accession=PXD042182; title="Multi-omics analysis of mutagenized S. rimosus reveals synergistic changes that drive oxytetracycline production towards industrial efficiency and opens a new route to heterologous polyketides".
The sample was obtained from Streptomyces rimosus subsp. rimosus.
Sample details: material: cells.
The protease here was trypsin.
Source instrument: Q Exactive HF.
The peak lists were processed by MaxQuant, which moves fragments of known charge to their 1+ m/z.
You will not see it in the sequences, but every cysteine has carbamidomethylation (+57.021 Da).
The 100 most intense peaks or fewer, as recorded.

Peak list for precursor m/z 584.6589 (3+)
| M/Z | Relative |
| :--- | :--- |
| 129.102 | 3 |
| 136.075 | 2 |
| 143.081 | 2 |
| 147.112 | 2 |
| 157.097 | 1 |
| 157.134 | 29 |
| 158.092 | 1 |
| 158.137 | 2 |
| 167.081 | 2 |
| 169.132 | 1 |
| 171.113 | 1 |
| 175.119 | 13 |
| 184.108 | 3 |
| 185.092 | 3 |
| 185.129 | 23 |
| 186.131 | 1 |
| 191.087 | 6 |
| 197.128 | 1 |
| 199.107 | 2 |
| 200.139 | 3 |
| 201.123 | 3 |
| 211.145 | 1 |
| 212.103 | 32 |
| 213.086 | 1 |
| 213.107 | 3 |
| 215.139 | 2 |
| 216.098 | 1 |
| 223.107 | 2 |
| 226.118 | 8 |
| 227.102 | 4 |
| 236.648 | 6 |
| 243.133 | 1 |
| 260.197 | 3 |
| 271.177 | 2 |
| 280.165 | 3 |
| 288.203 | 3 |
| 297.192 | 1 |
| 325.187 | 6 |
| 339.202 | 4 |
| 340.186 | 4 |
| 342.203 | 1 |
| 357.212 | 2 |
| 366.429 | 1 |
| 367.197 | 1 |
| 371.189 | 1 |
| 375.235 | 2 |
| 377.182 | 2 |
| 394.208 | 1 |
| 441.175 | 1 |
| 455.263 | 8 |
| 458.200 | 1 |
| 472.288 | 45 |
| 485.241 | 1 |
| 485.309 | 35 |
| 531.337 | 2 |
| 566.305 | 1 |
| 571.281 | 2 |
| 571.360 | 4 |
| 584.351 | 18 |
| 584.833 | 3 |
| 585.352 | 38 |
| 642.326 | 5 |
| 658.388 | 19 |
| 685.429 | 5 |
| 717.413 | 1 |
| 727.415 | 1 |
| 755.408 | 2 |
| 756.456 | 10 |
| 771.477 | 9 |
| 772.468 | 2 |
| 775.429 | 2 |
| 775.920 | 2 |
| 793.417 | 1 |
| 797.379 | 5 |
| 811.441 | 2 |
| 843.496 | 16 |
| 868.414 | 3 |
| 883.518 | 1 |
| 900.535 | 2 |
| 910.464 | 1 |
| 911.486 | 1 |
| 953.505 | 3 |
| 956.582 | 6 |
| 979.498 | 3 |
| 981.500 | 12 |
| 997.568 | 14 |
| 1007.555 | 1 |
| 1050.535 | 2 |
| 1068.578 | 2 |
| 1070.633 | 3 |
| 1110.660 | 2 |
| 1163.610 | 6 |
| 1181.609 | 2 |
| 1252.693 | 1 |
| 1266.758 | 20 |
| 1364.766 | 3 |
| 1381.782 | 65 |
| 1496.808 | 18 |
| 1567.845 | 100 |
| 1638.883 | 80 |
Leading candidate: LAADDRLPELSVPSLR
Probability correct: 0.99
Theoretical neutral mass: 1750.9577 Da
Precursor mass error: -1.6 ppm
Bond coverage: 14 of 15
Taxon: Streptomyces rimosus
Measured neutral mass: 1750.955 Da
Annotation:
mz,ion
175.12,y1
288.20,y2
375.24,y3
472.29,y4
236.65,y4++
571.36,y5
658.39,y6
771.48,y7
997.57,y9
1110.66,y10
1266.76,y11
1381.78,y12
1496.81,y13
1567.85,y14
1638.88,y15
185.13,b2
371.19,b4
642.33,b6
755.41,b7
981.50,b9
1181.61,b11
158.09,y1-NH3
271.18,y2-NH3
455.26,y4-NH3
1364.77,y12-NH3
775.92,y14-NH3++
1163.61,b11-H2O
157.13,a2
727.42,a7
953.51,a9
143.08,int(AA)
157.10,int(PS-CO)
167.08,int(PS-H2O)
169.13,int(VP-CO)
185.09,int(PS)
197.13,int(VP)
199.11,int(PE-CO)
201.12,int(LS)
211.15,int(LP)
215.14,int(EL-CO)
227.10,int(PE)
243.13,int(EL)
340.19,int(LPE)
458.20,int(ADDR)
158.14,a2 iso1
186.13,b2 iso1